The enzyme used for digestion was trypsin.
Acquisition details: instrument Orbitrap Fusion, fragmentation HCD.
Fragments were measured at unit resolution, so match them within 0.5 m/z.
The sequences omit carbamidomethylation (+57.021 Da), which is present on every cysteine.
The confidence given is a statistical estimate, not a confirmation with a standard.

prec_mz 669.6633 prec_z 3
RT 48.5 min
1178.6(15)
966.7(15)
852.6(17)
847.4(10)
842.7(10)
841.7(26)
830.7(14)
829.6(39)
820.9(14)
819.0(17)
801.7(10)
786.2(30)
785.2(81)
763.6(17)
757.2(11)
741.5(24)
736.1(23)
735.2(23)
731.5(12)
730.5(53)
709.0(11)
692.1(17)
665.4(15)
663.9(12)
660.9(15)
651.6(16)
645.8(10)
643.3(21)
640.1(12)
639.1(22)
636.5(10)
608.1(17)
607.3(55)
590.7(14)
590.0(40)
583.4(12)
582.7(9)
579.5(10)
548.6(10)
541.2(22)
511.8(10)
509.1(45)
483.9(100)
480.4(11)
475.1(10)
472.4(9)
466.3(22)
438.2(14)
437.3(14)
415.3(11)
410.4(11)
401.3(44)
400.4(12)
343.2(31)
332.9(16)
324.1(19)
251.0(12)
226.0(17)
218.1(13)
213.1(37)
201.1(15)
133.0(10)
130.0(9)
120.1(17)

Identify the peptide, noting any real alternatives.
LHGFQFVPDPQAEGHEAK
P(correct): 99%

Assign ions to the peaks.
120.1: Imm-F
201.1: y2-NH3
218.1: y2
415.3: b7(2+)
437.3: b4-H2O
466.3: y4-H2O
483.9: y9(2+)
541.2: y5 or y10(2+)
583.4: b5
590.0: y11(2+)
663.9: precursor-H2O(3+)
730.5: b6
731.5: b6+i
741.5: y7
829.6: b7
830.7: b7+i
966.7: y9
1178.6: y11

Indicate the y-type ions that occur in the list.
y2, y7, y9 and y11.

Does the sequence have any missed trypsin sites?
No site was missed.

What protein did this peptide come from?
Helicase (KEC54_25305, A0AAX3WGI2), residues 514 to 531 (other genes whose proteins hold it: 1).

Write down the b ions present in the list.
b5, b6 and b7.